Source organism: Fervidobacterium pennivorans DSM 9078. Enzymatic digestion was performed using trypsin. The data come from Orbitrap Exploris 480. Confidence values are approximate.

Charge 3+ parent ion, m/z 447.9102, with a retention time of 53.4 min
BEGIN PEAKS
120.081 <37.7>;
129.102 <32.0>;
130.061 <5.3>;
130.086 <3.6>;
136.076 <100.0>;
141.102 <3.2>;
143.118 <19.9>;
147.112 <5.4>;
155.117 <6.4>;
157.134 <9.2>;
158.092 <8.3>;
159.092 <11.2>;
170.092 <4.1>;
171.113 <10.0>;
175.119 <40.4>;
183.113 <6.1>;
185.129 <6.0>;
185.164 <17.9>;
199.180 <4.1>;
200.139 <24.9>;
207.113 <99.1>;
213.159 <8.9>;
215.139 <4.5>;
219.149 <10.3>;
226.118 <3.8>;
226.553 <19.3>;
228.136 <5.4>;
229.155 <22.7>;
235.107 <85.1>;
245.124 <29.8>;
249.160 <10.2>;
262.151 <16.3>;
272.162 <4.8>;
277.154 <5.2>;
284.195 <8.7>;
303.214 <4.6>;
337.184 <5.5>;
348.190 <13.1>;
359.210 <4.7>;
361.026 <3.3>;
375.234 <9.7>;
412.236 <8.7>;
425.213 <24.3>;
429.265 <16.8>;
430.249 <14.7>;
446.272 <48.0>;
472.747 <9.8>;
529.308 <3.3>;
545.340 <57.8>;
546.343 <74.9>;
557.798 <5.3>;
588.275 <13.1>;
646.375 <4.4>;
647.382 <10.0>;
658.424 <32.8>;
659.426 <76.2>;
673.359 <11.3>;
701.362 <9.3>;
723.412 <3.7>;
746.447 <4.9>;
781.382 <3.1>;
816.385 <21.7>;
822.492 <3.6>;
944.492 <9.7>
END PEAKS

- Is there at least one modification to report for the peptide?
  Nope.

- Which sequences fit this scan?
  1) NLGIKDLYYSR - 99%

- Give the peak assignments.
  imm(Y) = 136.076 | y1-NH3+ = 158.092 | y1+ = 175.119 | a2+ = 200.139 | b2+ = 228.136 | y2-NH3+ = 245.124 | y2+ = 262.151 | LGI internal = 284.195 | y3+ = 425.213 | y7++ = 472.747 | y9++ = 557.798 | y4+ = 588.275 | y5+ = 701.362 | y6+ = 816.385 | y7+ = 944.492

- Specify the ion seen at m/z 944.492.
  The annotation at m/z 944.492 is y7+, which stands for the last 7 residues (KDLYYSR), charge 1+.

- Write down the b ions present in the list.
  b2.

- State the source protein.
  Uncharacterized protein (Ferpe_1544, H9UDL8), residues 26 to 36.

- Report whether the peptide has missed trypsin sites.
  After K5; 1 in total.